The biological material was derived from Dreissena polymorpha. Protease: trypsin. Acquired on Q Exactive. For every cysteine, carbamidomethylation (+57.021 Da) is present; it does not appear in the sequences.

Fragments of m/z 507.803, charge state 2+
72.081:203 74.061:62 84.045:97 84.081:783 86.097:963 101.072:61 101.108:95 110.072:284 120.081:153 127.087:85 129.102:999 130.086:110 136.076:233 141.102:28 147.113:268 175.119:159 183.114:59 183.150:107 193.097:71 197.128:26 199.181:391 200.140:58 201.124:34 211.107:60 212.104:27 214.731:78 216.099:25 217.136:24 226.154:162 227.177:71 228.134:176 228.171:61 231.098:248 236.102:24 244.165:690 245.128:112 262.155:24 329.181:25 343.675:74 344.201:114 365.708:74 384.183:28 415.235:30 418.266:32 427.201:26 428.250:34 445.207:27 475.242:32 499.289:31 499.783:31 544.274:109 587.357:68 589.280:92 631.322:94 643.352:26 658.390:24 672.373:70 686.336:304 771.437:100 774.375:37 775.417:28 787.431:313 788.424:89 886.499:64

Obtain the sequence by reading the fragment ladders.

Neutral mass 1013.591 Da (precursor m/z 507.803, 2+).

Beginning at water plus a proton (19.018), read the y ions from the C-terminus:
y1 147.113: +128.095 = K
y2 244.165: +97.052 = P
y 587.357: +343.192 = a gap that this step does not resolve
y 658.390: +71.033 = A
y 787.431: +129.041 = E
y 886.499: +99.068 = V
Mass difference, last y ion to MH+: 128.10 = K

Starting from a proton (1.007), the b series reads from the N-terminus:
b2 228.171: +227.164 = perhaps K + V (order unknown)
b4 428.250: +200.079 = perhaps A + E (order unknown)
b6 672.373: +244.123 = perhaps F + P, or L/I + M (order unknown)
b7 771.437: +99.064 = V
Remaining mass between the last b ion and MH+ - H2O: 225.15 = perhaps K + P (order unknown)

From these steps alone: KVEA[244.123]VPK.

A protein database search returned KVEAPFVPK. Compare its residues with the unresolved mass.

The gap of 244.123 is PF, calculated 244.121.
The peptide's calculated mass is 1013.591 Da.

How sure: high, 99%
Fragment assignments: [(72.081, "immonium V"), (84.045, "immonium E-H2O"), (84.081, "immonium K-NH3"), (101.108, "a1"), (120.081, "immonium F"), (129.102, "y1-H2O"), (130.086, "y1-NH3"), (147.113, "y1"), (226.154, "y2-H2O"), (228.171, "b2"), (244.165, "y2"), (415.235, "int. APFV"), (428.250, "b4"), (445.207, "int. EAPF"), (499.289, "prec-NH3^2+"), (587.357, "y5"), (658.390, "y6"), (672.373, "b6"), (771.437, "b7"), (787.431, "y7"), (886.499, "y8")]
Further peaks fit a co-eluting peptide: LNTPNGGWR, charge 2, m/z 507.76; its peaks: y1 175.119, b2 228.134, b3 329.181, y4 475.242, y5 589.280, y6 686.336